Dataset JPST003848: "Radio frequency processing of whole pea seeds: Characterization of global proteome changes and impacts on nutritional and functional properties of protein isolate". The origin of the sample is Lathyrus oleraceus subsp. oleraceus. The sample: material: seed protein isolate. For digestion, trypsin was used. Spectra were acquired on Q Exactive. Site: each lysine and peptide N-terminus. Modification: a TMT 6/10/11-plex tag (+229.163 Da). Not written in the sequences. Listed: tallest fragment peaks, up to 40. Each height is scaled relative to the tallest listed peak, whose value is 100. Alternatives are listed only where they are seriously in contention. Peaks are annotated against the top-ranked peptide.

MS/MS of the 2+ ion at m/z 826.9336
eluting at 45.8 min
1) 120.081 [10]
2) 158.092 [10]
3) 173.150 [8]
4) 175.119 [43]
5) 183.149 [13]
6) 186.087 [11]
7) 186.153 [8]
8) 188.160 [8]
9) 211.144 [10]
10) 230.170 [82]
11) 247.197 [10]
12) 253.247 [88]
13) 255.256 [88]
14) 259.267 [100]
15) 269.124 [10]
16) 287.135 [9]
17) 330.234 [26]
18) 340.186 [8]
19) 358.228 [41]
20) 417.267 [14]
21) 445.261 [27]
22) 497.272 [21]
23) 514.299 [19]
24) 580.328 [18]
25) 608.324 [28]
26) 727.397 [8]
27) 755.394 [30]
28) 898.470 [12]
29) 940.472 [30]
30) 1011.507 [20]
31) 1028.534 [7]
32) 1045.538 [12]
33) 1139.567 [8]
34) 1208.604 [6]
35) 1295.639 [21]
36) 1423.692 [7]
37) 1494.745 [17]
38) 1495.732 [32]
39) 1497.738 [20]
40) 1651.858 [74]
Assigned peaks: imm(F) (120.081) | y_1-NH3 (158.092) | y_1 (175.119) | int PL-CO (183.149) | int AN (186.087) | int PL (211.144) | whole tag (230.170) | y_2-NH3 (287.135) | a_1 (330.234) | int PLQ(+0.98) (340.186) | b_1 (358.228) | a_2 (417.267) | b_2 (445.261) | y_4-NH3 (497.272) | y_4 (514.299) | a_3 (580.328) | b_3 (608.324) | a_4 (727.397) | b_4 (755.394) | y_8 (898.470) | b_6 (940.472) | b_7 (1011.507) | y_9 (1045.538) | b_8 (1139.567) | y_10 (1208.604) | y_11 (1295.639)
Interpretation: QSYFANAQPLQ(+0.98)R
Probability correct: 99%
Formula: C71[13C]4H114N19[15N]O22
Monoisotopic mass: 1651.8521 Da
Mass error: +0.3 ppm
Share of listed intensity explained: 53%
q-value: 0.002
Neutral mass: 1651.853 Da